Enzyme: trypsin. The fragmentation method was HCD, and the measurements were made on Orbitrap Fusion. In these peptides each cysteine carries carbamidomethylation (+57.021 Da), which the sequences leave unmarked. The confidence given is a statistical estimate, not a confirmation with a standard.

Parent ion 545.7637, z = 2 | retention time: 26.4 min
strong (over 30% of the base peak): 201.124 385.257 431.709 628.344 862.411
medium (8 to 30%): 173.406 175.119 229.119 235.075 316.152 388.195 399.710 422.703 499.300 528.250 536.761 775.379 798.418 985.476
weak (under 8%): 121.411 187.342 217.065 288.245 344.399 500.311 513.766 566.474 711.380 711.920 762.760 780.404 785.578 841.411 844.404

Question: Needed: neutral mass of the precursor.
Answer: 1089.513 Da, the result of (m/z minus 1.00728) times 2.

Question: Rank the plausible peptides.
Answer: DLSM(ox)ENPIR, 99%

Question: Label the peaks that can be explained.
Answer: 175.119 is y1, 201.124 is a2, 217.065 is internal SM(ox)-H2O, 229.119 is b2, 235.075 is internal SM(ox), 316.152 is b3, 385.257 is y3, 388.195 is y6 2+, 399.710 is y7-CH4SO 2+, 422.703 is y7-H2O 2+, 431.709 is y7 2+, 499.300 is y4, 513.766 is prec-CH4SO 2+, 536.761 is prec-H2O 2+, 628.344 is y5, 711.380 is y6-CH4SO, 775.379 is y6, 798.418 is y7-CH4SO, 844.404 is y7-H2O, 862.411 is y7

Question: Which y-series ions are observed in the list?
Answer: y1, y3, y4, y5, y6 and y7.

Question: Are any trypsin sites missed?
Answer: Count: 0.